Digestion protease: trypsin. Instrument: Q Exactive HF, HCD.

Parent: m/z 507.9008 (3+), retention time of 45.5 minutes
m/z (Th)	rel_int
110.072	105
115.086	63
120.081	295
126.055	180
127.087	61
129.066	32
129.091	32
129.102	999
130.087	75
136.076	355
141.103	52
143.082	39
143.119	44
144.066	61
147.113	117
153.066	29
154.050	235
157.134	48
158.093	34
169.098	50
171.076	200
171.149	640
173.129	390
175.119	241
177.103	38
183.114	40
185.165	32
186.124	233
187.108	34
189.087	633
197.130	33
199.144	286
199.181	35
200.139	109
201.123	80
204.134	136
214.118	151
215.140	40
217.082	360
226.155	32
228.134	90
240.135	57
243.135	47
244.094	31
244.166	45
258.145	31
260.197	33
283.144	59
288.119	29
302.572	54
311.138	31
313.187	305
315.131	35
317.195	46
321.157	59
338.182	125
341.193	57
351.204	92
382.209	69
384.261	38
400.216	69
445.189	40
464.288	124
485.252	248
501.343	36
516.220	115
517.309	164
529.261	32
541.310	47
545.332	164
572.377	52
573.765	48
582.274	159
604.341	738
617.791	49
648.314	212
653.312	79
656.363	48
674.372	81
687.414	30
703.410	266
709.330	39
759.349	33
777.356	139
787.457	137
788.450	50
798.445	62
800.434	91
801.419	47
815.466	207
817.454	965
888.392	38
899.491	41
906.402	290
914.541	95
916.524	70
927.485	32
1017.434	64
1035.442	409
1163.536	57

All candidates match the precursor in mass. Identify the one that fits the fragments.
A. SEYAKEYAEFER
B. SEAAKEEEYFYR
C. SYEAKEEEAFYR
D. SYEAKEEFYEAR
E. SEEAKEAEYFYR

Choice B (SEAAKEEEYFYR).

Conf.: 0.99
Explained peaks:
175.119	y1
338.182	y2
485.252	y3
648.314	y4
777.356	y5
906.402	y6
1035.442	y7
1163.536	y8
582.274	y8^2
617.791	y9^2
653.312	y10^2
217.082	b2
288.119	b3
158.093	y1-NH3
321.157	y2-NH3
759.349	y5-H2O
888.392	y6-H2O
445.189	y6-NH3^2
1017.434	y7-H2O
573.765	y8-NH3^2
189.087	a2
400.216	internal EAAK
120.081	Imm-F
136.076	Imm-Y
Likely also present: VVNVSSLAAR (2+), giving b2 199.144, b3 313.187, y3 317.195, y5 517.309, y6 604.341, y7 703.410, y8 817.454, y9 916.524